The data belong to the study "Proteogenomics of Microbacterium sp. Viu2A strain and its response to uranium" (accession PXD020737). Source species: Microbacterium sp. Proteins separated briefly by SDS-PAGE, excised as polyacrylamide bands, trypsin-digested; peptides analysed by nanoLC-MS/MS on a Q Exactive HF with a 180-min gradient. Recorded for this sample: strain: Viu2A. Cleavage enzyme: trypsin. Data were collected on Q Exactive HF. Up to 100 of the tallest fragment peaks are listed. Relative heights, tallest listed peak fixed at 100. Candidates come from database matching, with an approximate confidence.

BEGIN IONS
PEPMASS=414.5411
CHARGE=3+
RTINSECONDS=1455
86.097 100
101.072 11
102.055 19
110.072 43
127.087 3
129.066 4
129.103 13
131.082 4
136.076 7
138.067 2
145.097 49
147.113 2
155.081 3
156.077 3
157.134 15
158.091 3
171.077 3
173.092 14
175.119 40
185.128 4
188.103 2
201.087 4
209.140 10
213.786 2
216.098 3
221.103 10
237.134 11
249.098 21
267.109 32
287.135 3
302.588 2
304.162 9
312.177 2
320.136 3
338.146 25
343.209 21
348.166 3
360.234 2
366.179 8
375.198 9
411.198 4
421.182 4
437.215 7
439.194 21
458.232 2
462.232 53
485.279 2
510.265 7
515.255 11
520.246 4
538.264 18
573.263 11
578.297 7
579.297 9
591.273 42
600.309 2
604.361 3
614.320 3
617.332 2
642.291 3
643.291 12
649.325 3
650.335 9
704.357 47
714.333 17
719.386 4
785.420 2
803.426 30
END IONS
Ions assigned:
  86.097 L/I immonium
  102.055 E immonium
  110.072 H immonium
  145.097 a2
  155.081 b2-H2O
  158.091 y1-NH3
  173.092 b2
  175.119 y1
  188.103 y3(2+)
  201.087 int AE
  209.140 int HV-CO
  237.134 int HV
  249.098 int EH-H2O
  267.109 int EH
  287.135 y2-NH3
  304.162 y2
  320.136 int AEH-H2O
  338.146 int AEH
  348.166 int EHV-H2O
  366.179 int EHV
  375.198 y3
  411.198 a4
  421.182 b4-H2O
  437.215 int AEHV
  439.194 b4
  462.232 y4
  510.265 a5
  520.246 b5-H2O
  538.264 b5
  573.263 y5-H2O
  591.273 y5
  704.357 y6
  785.420 y7-H2O
  803.426 y7
Top hit: TAEHVIESAER - 0.99
Mods: none | Monoisotopic mass: 1240.6048 Da | Error: -2.7 ppm | Matched intensity: 76% | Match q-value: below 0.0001 | Source protein: Uncharacterized protein (MLI01_28570, A0A4Y4BB27) | Position in protein: 2-12 | Observed mass: 1240.601 Da | Residues the ladder does not order: T1-A2, E3-H4